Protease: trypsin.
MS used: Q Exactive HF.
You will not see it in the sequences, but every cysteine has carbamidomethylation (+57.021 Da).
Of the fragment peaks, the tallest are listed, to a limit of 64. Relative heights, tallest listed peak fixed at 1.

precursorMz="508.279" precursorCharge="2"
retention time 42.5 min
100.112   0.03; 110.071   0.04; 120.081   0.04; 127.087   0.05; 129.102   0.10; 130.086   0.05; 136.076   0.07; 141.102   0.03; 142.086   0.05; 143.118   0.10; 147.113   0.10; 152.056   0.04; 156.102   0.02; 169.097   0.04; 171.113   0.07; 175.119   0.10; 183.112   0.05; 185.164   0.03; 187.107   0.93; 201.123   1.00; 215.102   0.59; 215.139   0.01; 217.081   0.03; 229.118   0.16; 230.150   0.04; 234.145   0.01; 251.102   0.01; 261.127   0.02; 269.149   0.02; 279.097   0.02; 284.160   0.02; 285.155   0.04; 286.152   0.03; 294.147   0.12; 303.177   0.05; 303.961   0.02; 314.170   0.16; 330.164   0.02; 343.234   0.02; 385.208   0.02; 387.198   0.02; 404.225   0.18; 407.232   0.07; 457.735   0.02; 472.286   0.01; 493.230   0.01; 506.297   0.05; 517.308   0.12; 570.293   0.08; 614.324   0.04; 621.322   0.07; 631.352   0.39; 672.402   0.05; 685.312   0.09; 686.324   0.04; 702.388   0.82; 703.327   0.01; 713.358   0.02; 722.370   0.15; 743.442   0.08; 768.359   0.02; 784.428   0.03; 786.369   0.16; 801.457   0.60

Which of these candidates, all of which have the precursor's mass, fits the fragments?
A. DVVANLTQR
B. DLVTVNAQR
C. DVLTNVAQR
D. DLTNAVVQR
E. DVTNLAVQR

Choice A (DVVANLTQR). Matched b and y ions stand at 10 for A, 3 for B, 4 for C, 5 for D and 5 for E.

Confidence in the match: 99%
Ion assignments: internal-VA-CO 143.118, internal-VA 171.113, y1 175.119, a2 187.107, b2 215.102, internal-LT 215.139, internal-VAN 285.155, y2-NH3 286.152, y2 303.177, b3 314.170, b4 385.208, y3-NH3 387.198, y3 404.225, y4 517.308, y5-NH3 614.324, y5 631.352, y6 702.388, y7-NH3 784.428, y7 801.457